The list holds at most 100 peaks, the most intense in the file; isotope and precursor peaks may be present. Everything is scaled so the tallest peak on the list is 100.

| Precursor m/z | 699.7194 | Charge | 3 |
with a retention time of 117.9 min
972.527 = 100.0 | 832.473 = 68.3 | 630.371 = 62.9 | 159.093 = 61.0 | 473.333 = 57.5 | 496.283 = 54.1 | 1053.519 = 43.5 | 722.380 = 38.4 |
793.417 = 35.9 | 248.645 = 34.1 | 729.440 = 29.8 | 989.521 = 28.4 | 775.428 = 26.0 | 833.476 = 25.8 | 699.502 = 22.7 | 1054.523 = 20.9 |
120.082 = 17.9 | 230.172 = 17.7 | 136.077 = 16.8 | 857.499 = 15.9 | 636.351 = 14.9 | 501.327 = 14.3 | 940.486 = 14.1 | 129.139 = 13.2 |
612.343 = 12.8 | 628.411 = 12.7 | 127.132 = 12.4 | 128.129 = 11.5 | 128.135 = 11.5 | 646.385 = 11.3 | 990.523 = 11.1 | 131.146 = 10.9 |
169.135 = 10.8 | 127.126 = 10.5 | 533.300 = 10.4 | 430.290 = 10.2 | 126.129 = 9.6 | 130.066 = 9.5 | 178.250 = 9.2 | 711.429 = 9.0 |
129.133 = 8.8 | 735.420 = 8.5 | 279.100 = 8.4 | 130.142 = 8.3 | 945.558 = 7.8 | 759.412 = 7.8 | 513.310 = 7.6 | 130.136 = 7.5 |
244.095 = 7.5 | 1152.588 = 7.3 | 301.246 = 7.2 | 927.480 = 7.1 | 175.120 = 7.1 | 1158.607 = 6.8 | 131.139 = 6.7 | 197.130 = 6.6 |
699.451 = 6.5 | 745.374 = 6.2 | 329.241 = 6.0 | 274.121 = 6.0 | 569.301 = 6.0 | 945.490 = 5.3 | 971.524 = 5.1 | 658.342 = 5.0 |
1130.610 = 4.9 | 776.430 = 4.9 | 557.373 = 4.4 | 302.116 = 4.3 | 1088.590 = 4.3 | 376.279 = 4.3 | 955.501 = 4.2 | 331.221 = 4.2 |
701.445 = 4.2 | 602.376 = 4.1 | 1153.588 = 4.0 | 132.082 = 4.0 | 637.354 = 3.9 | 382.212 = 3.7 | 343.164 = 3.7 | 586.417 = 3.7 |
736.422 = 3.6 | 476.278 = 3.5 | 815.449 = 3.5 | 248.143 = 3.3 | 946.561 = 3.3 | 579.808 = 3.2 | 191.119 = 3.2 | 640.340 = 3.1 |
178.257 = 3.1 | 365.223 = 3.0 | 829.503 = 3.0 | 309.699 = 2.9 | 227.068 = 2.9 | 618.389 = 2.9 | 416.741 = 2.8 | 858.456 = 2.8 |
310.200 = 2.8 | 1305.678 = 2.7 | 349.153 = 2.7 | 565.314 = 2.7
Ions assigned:
* 126.129 = tag reporter
* 127.126 = tag reporter
* 127.132 = tag reporter
* 128.129 = tag reporter
* 128.135 = tag reporter
* 129.133 = tag reporter
* 129.139 = tag reporter
* 130.136 = tag reporter
* 130.142 = tag reporter
* 131.139 = tag reporter
* 131.146 = tag reporter
* 136.077 = Imm-Y
* 175.120 = y1
* 230.172 = cleaved tag
* 301.246 = a1
* 329.241 = b1
* 349.153 = int ANY
* 382.212 = int PVAN
* 416.741 = y7++
* 476.278 = b2
* 533.300 = b3
* 565.314 = y4
* 618.389 = a4
* 636.351 = y5
* 637.354 = y5 iso1
* 646.385 = b4
* 711.429 = b5-CH4SO
* 735.420 = y6
* 736.422 = y6 iso1
* 775.428 = b5
* 776.430 = b5 iso1
* 815.449 = y7-NH3
* 832.473 = y7
* 833.476 = y7 iso1
* 945.558 = y8
* 946.561 = y8 iso1
* 989.521 = b7-CH4SO
* 990.523 = b7-CH4SO iso1
* 1053.519 = b7
* 1054.523 = b7 iso1
* 1088.590 = b8-CH4SO
* 1152.588 = b8
* 1153.588 = b8 iso1
Top candidate: (+229.16)-VM(+15.99)GLEYDVLPVANYLR (99%)
Modified residues: a TMT 6/10/11-plex tag on the N-terminus and oxidation on M2
Elemental formula: C93[13C]4H154N21[15N]O27S
Monoisotopic mass: 2096.1179 Da
Precursor error: +8.8 ppm
Matched intensity: 39%
Cleavages seen: 12 of 15
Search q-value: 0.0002
Protein match: Peptidase M24 (Dhaf_2855, B8FXF9)
Position in protein: 96-111
Organism: Desulfitobacterium hafniense
Observed mass: 2096.136 Da
Residues the ladder does not order: Y6-D7, N13-L15

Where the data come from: The biological source of the sample is Desulfitobacterium hafniense DCB-2. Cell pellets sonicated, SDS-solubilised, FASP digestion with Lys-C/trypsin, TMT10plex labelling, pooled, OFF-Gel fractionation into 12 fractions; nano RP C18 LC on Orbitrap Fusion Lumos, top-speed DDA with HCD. Sample conditions: strain: DCB-2; material: cells; extract: OFF-Gel peptide fraction; fraction: 02. The protease used was trypsin. Instrument and fragmentation method: Orbitrap Fusion Lumos, HCD.